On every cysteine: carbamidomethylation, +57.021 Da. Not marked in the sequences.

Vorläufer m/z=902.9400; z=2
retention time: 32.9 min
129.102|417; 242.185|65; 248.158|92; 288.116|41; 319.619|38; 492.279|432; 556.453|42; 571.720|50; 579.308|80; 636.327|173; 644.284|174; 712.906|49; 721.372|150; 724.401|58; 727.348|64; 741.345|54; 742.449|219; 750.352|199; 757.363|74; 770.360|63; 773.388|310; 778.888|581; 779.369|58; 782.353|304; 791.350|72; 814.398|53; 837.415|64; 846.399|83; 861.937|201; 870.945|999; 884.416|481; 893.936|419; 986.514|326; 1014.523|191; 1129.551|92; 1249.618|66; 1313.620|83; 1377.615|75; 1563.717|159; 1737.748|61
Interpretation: LKGETM[+15.9949]DLQHGSPFTK [0.99]
Mods: oxidation on M6 | Calculated mass: 1803.8825 Da | Precursor mass error: -9.5 ppm | Share of listed intensity explained: 69% | Backbone bonds with an ion: 10 of 15 | Organism: Homo sapiens | Observed mass: 1803.865 Da
Fragment matches:
mz,ion
248.158,y2
492.279,y4
579.308,y5
636.327,y6
773.388,y7
1014.523,y9
1129.551,y10
1377.615,y12
1563.717,y14
782.353,y14^2
846.399,y15^2
242.185,b2
791.350,b7
1313.620,b12
779.369,b14^2
129.102,y1-H2O
884.416,y8-NH3
750.352,y14-CH4SO^2
814.398,y15-CH4SO^2
770.360,b14-H2O^2
870.945,prec-CH4SO^2
893.936,prec-H2O^2
288.116,int. GET

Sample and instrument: organism=Homo sapiens. Cleavage enzyme: trypsin. Peptides were fragmented with HCD.